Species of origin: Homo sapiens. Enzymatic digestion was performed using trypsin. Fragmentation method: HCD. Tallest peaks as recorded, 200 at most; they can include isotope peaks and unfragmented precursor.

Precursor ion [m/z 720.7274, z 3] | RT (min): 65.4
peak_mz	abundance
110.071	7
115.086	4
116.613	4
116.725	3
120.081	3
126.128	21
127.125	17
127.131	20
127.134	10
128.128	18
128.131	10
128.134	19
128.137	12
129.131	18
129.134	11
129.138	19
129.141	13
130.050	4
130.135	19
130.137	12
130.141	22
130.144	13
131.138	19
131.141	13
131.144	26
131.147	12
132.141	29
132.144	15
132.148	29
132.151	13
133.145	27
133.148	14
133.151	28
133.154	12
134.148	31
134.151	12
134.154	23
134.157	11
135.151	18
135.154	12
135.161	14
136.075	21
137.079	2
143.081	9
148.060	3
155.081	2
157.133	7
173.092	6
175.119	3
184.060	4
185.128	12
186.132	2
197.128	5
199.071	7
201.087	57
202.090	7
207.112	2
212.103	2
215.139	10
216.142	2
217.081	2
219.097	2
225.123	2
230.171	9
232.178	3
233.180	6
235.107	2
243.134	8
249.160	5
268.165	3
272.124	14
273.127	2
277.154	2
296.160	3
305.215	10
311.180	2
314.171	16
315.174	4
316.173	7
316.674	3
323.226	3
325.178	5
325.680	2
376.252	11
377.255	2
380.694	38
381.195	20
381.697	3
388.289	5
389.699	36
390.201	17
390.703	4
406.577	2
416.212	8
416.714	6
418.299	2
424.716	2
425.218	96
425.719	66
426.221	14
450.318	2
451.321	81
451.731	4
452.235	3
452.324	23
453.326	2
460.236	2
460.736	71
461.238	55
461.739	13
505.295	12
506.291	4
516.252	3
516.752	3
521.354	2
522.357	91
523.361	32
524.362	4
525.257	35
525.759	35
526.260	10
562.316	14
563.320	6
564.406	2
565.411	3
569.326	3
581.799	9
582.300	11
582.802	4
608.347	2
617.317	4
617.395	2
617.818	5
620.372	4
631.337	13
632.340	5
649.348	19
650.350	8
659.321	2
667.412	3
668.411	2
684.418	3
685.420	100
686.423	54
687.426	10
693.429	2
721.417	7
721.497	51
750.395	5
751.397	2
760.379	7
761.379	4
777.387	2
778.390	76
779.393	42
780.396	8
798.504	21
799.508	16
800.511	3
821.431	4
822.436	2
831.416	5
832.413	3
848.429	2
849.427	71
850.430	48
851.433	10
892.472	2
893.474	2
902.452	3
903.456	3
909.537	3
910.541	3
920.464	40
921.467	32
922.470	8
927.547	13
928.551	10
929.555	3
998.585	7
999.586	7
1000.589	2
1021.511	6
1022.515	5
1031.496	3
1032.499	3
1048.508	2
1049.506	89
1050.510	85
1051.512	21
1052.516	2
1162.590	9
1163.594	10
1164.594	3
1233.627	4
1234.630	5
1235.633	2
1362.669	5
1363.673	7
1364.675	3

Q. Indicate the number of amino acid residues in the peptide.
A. Length: 15 residues.

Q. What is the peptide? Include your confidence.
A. [+304.2071]-AEGSEAAELAEIYAK[+304.2071]
Estimated confidence: 99%

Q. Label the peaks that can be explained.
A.
- 685.420: y3
- 522.357: y2
- 1049.506: b8
- 1050.510: b8 iso1
- 451.321: y1
- 778.390: b5
- 849.427: b6
- 201.087: internal EA
- 686.423: y3 iso1
- 850.430: b6 iso1
- 779.393: b5 iso1
- 920.464: b7
- 523.361: y2 iso1
- 921.467: b7 iso1
- 134.148: tag reporter
- 132.148: tag reporter
- 132.141: tag reporter
- 133.151: tag reporter
- 133.145: tag reporter
- 131.144: tag reporter
- 134.154: tag reporter
- 452.324: y1 iso1
- 130.141: tag reporter
- 1051.512: b8 iso2
- 126.128: tag reporter
- 798.504: y4
- 136.075: imm. Y
- 127.131: tag reporter
- 649.348: b4
- 130.135: tag reporter
- 129.138: tag reporter
- 128.134: tag reporter
- 131.138: tag reporter
- 128.128: tag reporter
- 135.151: tag reporter
- 129.131: tag reporter
- 127.125: tag reporter
- 799.508: y4 iso1
- 314.171: internal AEL
- 132.144: tag reporter
- 562.316: b3
- 135.161: tag reporter
- 272.124: internal EAA
- 133.148: tag reporter
- 631.337: b4-H2O
- 129.141: tag reporter
- 131.141: tag reporter
- 927.547: y5
- 132.151: tag reporter
- 130.144: tag reporter
- 134.151: tag reporter
- 128.137: tag reporter
- 133.154: tag reporter
- 185.128: internal LA
- 505.295: b2
- 131.147: tag reporter
- 130.137: tag reporter
- 135.154: tag reporter
- 134.157: tag reporter
- 129.134: tag reporter
- 376.252: b1
- 127.134: tag reporter
- 305.215: whole tag
- 851.433: b6 iso2
- 215.139: internal EL-CO
- 928.551: y5 iso1
- 128.131: tag reporter
- 687.426: y3 iso2
- 1163.594: b9 iso1
- 143.081: internal AA
- 1162.590: b9
- 243.134: internal EL
- 650.350: b4 iso1
- 780.396: b5 iso2
- 922.470: b7 iso2
- 202.090: internal EA iso1
- 760.379: b5-H2O
- 999.586: y6 iso1
- 199.071: internal SE-H2O
- 998.585: y6
- 157.133: internal LA-CO
- 1363.673: b11 iso1
- 1021.511: a8
- 173.092: internal EA-CO
- 563.320: b3 iso1
- 1234.630: b10 iso1
- 632.340: b4-H2O iso1
- 249.160: internal IY-CO
- 1362.669: b11
- 750.395: a5
- 1022.515: a8 iso1
- 831.416: b6-H2O
- 115.086: internal AA-CO
- 524.362: y2 iso2
- 761.379: b5-H2O iso1
- 1233.627: b10
- 315.174: internal AEL iso1
- 821.431: a6
- 296.160: internal AEL-H2O
- 667.412: y3-H2O
- 1364.675: b11 iso2
- 903.456: b7-H2O iso1
- 1032.499: b8-H2O iso1
- 800.511: y4 iso2
- 902.452: b7-H2O
- 1164.594: b9 iso2
- 910.541: y5-H2O iso1
- 832.413: b6-H2O iso1
- 909.537: y5-H2O
- 929.555: y5 iso2
- 1031.496: b8-H2O
- 892.472: a7
- 207.112: internal YA-CO
- 137.079: imm. Y iso1
- 751.397: a5 iso1
- 1052.516: b8 iso3
- 273.127: internal EAA iso1
- 277.154: internal IY
- 377.255: b1 iso1
- 186.132: internal LA iso1
- 822.436: a6 iso1
- 1000.589: y6 iso2
- 453.326: y1 iso2
- 225.123: internal EL-H2O
- 1235.633: b10 iso2
- 668.411: y3-H2O iso1
- 216.142: internal EL-CO iso1
- 235.107: internal YA
- 217.081: internal SE
- 893.474: a7 iso1